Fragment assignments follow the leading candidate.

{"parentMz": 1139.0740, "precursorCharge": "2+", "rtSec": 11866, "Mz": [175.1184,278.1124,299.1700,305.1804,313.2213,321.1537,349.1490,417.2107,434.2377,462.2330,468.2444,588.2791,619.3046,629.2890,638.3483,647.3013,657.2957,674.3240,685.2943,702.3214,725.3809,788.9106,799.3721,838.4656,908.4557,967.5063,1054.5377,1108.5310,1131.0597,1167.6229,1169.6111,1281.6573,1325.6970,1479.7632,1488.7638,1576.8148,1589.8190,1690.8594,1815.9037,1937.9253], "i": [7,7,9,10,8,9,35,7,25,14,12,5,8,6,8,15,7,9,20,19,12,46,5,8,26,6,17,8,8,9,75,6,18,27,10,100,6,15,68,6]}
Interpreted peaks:
mz,ion
175.1184,y1 +R
1169.6111,y10
1325.6970,y12 +GV
1488.7638,y13 +Y
1589.8190,y14 +T
1815.9037,y16 +PE
908.4557,y16(2+)
278.1124,b3 +YGG
349.1490,b4 +A
462.2330,b5 +I
1108.5310,b11
321.1537,a4
434.2377,a5
299.1700,GGAI internal
417.2107,YGVP internal
647.3013,PETYGV internal
First choice: YGGAIPETYGVPVEEIQEGIR [90%]
Mods: none
Formula: C102H157N25O34
Intensity explained: 47%
Bonds covered: 8 of 20
Order not fixed by the main ion series: Y1-G3, P6-E7, G10-V11, P12-I20

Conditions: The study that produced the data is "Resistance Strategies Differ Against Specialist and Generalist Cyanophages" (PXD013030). Sample details: organism: Synechococcus; treatment: cyanophage infection. The proteins underwent trypsin digestion. Fragment spectra were generated by HCD and measured on Q Exactive.